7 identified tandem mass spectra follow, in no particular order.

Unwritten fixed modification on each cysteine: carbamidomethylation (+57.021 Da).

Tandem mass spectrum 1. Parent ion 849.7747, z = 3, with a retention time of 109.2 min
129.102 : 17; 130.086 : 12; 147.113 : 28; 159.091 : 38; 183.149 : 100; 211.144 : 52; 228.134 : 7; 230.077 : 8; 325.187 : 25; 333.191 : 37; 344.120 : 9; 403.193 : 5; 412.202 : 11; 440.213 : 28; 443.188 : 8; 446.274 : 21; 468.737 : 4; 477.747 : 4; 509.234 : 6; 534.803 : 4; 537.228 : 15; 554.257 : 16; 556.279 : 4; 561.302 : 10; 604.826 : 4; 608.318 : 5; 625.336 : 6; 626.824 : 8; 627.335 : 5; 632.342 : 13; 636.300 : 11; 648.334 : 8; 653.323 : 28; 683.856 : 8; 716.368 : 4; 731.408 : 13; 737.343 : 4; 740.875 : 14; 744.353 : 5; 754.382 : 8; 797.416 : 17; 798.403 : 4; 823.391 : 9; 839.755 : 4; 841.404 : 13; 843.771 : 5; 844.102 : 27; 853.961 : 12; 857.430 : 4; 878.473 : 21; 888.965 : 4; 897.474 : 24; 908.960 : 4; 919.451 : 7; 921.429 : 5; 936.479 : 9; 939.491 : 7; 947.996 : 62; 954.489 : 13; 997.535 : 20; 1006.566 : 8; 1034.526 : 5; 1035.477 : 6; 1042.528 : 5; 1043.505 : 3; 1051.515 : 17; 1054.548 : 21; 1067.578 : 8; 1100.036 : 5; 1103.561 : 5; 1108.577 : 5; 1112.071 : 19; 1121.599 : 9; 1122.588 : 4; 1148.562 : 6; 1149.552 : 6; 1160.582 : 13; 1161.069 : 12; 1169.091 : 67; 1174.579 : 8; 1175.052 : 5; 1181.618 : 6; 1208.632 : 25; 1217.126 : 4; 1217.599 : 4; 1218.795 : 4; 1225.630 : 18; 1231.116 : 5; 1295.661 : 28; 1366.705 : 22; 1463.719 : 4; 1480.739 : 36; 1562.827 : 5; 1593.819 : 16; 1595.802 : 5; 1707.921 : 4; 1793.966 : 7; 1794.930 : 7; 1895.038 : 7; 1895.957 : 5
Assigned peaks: 147.11 = y1, 333.19 = y2, 446.27 = y3, 561.30 = y4, 632.34 = y5, 731.41 = y6, 878.47 = y7, 1006.57 = y8, 1121.60 = y9, 1208.63 = y10, 604.83 = y10²⁺, 1295.66 = y11, 648.33 = y11²⁺, 1366.71 = y12, 683.86 = y12²⁺, 1480.74 = y13, 740.88 = y13²⁺, 1593.82 = y14, 797.42 = y14²⁺, 853.96 = y15²⁺, 1793.97 = y16, 897.47 = y16²⁺, 948.00 = y17²⁺, 997.54 = y18²⁺, 1054.55 = y19²⁺, 1112.07 = y20²⁺, 1169.09 = y21²⁺, 1225.63 = y22²⁺, 211.14 = b2, 325.19 = b3, 440.21 = b4, 554.26 = b5, 653.32 = b6, 754.38 = b7, 841.40 = b8, 954.49 = b9, 1067.58 = b10, 1181.62 = b11, 908.96 = b17²⁺, 1051.52 = b20²⁺, 129.10 = y1-H2O, 130.09 = y1-NH3, 1463.72 = y13-NH3, 888.97 = y16-NH3²⁺, 939.49 = y17-NH3²⁺, 1103.56 = y20-NH3²⁺, 1160.58 = y21-NH3²⁺, 1217.13 = y22-NH3²⁺, 537.23 = b5-NH3, 636.30 = b6-NH3, 737.34 = b7-NH3, 823.39 = b8-H2O, 936.48 = b9-H2O, 1042.53 = b20-H2O²⁺, 183.15 = a2, 843.77 = parent-H2O³⁺, 844.10 = parent-NH3³⁺, 228.13 = int. LN, 230.08 = int. ND, 344.12 = int. NDN, 443.19 = int. NDNV, 159.09 = immonium W
Call: PLNDNVTSLLNASSDKFVADLWK
Estimated probability: 0.99
Theoretical neutral mass: 2546.3017 Da | Measured neutral mass: 2546.302 Da

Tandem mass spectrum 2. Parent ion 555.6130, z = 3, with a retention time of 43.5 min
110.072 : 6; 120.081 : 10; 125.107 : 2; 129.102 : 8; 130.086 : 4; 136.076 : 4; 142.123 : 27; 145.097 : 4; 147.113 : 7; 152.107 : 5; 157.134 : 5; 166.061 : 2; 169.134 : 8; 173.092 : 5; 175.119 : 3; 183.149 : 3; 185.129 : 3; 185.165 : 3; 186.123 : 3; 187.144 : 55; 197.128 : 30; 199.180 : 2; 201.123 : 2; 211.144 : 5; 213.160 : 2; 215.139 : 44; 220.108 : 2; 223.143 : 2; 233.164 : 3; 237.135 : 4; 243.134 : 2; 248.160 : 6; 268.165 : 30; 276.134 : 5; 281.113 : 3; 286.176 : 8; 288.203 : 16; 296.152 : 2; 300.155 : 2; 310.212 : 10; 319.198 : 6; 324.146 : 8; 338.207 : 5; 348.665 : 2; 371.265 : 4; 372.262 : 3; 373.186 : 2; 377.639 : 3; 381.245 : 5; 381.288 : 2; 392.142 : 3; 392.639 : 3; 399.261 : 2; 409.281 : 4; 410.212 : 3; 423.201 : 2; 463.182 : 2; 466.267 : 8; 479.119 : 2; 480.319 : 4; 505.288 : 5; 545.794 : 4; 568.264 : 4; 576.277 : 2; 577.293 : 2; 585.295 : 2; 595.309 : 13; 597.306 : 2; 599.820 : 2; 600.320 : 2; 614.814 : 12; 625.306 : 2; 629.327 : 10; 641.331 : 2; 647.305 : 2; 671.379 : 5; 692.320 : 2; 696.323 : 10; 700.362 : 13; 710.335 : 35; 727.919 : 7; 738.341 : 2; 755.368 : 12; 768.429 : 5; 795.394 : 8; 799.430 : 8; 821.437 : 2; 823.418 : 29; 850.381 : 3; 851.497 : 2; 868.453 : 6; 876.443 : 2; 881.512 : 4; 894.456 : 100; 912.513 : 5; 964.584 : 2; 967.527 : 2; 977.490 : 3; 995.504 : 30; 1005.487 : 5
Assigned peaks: 147.11 = y1, 248.16 = y2, 319.20 = y3, 466.27 = y4, 595.31 = y5, 710.34 = y6, 823.42 = y7, 894.46 = y8, 995.50 = y9, 129.10 = y1-H2O, 130.09 = y1-NH3, 577.29 = y5-H2O, 692.32 = y6-H2O, 876.44 = y8-H2O, 977.49 = y9-H2O, 545.79 = y10-H2O²⁺, 268.17 = int. ITA-H2O, 286.18 = int. ITA, 300.16 = int. ALD, 392.14 = int. DEF, 399.26 = int. ITAL, 463.18 = int. DEFA, 120.08 = immonium F
Call: [+42.0106]-QEEKITALDEFATK
Estimated probability: 0.90
Theoretical neutral mass: 1663.8305 Da | Measured neutral mass: 1663.817 Da

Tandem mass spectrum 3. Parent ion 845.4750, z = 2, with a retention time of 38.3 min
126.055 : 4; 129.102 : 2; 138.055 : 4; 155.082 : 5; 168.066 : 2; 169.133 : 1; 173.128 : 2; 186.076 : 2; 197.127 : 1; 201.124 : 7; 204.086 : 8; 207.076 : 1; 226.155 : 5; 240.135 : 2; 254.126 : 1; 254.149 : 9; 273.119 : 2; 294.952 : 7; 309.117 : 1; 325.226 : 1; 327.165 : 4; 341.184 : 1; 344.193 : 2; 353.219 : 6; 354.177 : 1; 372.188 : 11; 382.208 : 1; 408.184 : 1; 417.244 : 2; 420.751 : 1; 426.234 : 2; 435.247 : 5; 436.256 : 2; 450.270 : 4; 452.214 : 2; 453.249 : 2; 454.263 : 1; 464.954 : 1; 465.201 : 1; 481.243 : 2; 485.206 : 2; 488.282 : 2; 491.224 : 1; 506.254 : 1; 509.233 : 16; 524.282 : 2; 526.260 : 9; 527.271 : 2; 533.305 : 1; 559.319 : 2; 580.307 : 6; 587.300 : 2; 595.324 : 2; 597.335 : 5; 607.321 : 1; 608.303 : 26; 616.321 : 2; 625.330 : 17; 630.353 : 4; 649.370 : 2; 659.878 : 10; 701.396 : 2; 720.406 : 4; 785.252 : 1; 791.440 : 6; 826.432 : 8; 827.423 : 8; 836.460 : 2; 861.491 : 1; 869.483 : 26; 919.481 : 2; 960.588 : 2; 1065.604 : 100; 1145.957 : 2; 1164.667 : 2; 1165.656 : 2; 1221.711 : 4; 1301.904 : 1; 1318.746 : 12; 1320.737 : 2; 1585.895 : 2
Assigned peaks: 417.24 = y4, 488.28 = y5, 559.32 = y6, 630.35 = y7, 701.40 = y8, 869.48 = y10, 435.25 = y10²⁺, 1065.60 = y12, 533.31 = y12²⁺, 1164.67 = y13, 1318.75 = y15, 659.88 = y15²⁺, 201.12 = b2, 372.19 = b4, 526.26 = b6, 625.33 = b7, 129.10 = y1-H2O, 240.14 = b3-H2O, 354.18 = b4-H2O, 452.21 = b5-NH3, 509.23 = b6-NH3, 607.32 = b7-H2O, 608.30 = b7-NH3, 173.13 = a2, 344.19 = a4, 597.34 = a7, 836.46 = parent-H2O²⁺, 155.08 = int. PG, 169.13 = int. VP-CO, 197.13 = int. VP, 254.15 = int. PGV, 273.12 = int. TGN, 353.22 = int. GVPV, 382.21 = int. PAAAA, 436.26 = int. PVPAA, 450.27 = int. PGVPV, 453.25 = int. PAAAAA
Call: VTGNPGVPVPAAAAAAAQK
Estimated probability: 0.90
Theoretical neutral mass: 1688.9210 Da | Measured neutral mass: 1688.935 Da

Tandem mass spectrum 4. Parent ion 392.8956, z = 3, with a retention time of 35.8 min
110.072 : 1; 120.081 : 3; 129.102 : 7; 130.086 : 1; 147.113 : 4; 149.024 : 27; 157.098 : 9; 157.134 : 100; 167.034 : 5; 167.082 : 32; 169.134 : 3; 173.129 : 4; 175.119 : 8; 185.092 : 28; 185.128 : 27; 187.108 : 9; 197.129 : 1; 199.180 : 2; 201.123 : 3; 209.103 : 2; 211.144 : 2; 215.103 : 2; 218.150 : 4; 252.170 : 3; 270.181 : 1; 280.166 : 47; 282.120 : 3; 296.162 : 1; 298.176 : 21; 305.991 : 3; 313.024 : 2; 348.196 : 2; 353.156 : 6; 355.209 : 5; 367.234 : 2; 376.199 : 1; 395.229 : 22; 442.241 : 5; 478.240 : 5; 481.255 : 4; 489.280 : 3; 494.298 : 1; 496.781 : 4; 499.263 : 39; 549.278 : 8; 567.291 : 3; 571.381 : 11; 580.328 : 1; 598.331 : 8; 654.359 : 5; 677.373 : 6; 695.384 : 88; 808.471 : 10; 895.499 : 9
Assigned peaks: 147.11 = y1, 218.15 = y2, 355.21 = y3, 442.24 = y4, 499.26 = y5, 598.33 = y6, 695.38 = y7, 348.20 = y7²⁺, 808.47 = y8, 895.50 = y9, 496.78 = y10²⁺, 185.13 = b2, 129.10 = y1-H2O, 130.09 = y1-NH3, 201.12 = y2-NH3, 481.26 = y5-H2O, 677.37 = y7-H2O, 157.13 = a2, 157.10 = int. VG, 167.08 = int. PS-H2O, 169.13 = int. PV-CO, 185.09 = int. PS, 197.13 = int. PV, 209.10 = int. HA, 211.14 = int. LP, 280.17 = int. LPS-H2O, 282.12 = int. GSH, 298.18 = int. LPS, 353.16 = int. GSHA, 367.23 = int. LPVG, 395.23 = int. PSLP, 478.24 = int. PVGSH, 494.30 = int. PSLPV, 549.28 = int. PVGSHA, 110.07 = immonium H
Call: ALPSLPVGSHAK
Estimated probability: 0.99
Theoretical neutral mass: 1175.6663 Da | Measured neutral mass: 1175.665 Da

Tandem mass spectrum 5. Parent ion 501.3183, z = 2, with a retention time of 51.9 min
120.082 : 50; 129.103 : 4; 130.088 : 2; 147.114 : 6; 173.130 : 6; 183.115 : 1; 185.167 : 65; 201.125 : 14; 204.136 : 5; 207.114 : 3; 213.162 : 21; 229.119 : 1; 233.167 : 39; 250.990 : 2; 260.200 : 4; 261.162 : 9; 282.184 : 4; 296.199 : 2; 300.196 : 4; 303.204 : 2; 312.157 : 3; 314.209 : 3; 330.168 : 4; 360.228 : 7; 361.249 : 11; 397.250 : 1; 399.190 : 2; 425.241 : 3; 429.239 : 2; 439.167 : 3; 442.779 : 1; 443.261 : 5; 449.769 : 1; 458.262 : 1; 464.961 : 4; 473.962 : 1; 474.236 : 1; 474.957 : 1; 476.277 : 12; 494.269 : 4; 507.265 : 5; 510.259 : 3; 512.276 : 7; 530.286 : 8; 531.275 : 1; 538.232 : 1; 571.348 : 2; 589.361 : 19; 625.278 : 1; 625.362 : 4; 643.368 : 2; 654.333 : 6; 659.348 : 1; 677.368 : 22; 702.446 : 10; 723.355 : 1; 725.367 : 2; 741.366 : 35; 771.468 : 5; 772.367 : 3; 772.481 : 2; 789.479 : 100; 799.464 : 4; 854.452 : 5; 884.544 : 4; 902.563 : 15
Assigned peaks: 147.11 = y1, 260.20 = y2, 361.25 = y3, 476.28 = y4, 589.36 = y5, 702.45 = y6, 789.48 = y7, 902.56 = y8, 213.16 = b2, 300.20 = b3, 129.10 = y1-H2O, 130.09 = y1-NH3, 458.26 = y4-H2O, 571.35 = y5-H2O, 771.47 = y7-H2O, 442.78 = y8-H2O²⁺, 282.18 = b3-H2O, 185.17 = a2, 173.13 = int. LS-CO, 183.12 = int. LS-H2O, 201.13 = int. LS, 229.12 = int. ID, 296.20 = int. LSL-H2O, 312.16 = int. IDT-H2O, 314.21 = int. LSL, 330.17 = int. IDT, 429.24 = int. SLID
Call: VLSLIDTLK
Estimated probability: 0.99
Theoretical neutral mass: 1000.6168 Da | Measured neutral mass: 1000.622 Da

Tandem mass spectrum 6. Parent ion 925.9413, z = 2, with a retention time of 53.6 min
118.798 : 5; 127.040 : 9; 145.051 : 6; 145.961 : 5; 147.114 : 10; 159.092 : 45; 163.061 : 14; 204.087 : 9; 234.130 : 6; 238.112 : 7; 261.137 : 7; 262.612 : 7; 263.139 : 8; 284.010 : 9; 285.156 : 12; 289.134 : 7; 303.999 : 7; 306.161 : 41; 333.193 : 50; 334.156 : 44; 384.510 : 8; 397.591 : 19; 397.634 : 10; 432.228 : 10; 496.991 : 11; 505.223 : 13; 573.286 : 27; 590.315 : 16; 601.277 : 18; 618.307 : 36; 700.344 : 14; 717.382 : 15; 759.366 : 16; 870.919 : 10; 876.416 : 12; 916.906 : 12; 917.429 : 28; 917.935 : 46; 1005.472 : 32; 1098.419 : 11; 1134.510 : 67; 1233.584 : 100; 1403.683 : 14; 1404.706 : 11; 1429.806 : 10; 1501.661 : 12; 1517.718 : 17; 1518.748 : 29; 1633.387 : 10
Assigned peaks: 147.11 = y1, 333.19 = y2, 876.42 = y7, 1005.47 = y8, 1134.51 = y9, 1233.58 = y10, 1403.68 = y12, 1517.72 = y13, 759.37 = y13²⁺, 334.16 = b2, 505.22 = b4, 618.31 = b5, 717.38 = b6, 601.28 = b5-NH3, 700.34 = b6-NH3, 1501.66 = b13-NH3, 306.16 = a2, 590.32 = a5, 917.43 = parent-NH3²⁺, 285.16 = int. NGI, 432.23 = int. FNGI, 159.09 = immonium W, 917.94 = parent-NH3²⁺+i
Call: WFNGIVEENDSNIWK
Estimated probability: 0.99
Theoretical neutral mass: 1849.8635 Da | Measured neutral mass: 1849.868 Da

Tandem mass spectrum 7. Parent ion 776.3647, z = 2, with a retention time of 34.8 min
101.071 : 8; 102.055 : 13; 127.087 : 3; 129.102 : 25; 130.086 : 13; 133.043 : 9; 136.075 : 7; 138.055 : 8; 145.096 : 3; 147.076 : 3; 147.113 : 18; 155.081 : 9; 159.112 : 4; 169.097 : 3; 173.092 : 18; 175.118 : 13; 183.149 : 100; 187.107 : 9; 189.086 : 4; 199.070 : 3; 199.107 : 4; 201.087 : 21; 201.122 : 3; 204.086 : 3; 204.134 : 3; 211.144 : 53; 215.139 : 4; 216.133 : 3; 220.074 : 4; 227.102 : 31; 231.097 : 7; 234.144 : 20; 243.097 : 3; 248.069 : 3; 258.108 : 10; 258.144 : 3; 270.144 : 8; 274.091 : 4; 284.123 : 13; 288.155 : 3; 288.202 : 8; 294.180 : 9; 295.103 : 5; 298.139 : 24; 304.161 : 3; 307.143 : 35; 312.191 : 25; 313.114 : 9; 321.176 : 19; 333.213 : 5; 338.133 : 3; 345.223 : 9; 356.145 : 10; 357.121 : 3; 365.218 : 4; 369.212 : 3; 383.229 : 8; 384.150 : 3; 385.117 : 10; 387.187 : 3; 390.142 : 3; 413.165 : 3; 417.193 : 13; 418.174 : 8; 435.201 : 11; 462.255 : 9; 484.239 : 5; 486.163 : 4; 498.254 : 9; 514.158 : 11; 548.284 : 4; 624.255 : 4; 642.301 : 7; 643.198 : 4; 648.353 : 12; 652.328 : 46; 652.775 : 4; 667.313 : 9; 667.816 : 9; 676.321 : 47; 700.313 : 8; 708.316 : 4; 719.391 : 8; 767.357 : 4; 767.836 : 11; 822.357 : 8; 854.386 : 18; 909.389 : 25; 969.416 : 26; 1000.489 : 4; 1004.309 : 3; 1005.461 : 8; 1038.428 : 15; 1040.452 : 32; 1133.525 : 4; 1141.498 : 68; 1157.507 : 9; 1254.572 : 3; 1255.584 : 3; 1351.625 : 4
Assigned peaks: 147.11 = y1, 234.14 = y2, 321.18 = y3, 484.24 = y4, 652.33 = y6, 767.36 = y7, 854.39 = y8, 969.42 = y9, 1040.45 = y10, 1141.50 = y11, 1254.57 = y12, 1351.63 = y13, 676.32 = y13²⁺, 201.09 = b2, 298.14 = b3, 129.10 = y1-H2O, 130.09 = y1-NH3, 216.13 = y2-H2O, 667.31 = y13-H2O²⁺, 173.09 = a2, 270.14 = a3, 284.12 = int. DPA, 294.18 = int. PIT-H2O, 312.19 = int. PIT, 338.13 = int. YSS, 383.23 = int. PITA, 498.25 = int. PITAD, 102.06 = immonium E, 136.08 = immonium Y, 667.82 = y13-H2O²⁺+i, 1255.58 = y12+i
Call: AEPITADSDPAYSSK
Estimated probability: 0.99
Theoretical neutral mass: 1550.7100 Da | Measured neutral mass: 1550.715 Da

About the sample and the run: The sample derives from Homo sapiens. Tandem mass spectra were obtained by HCD.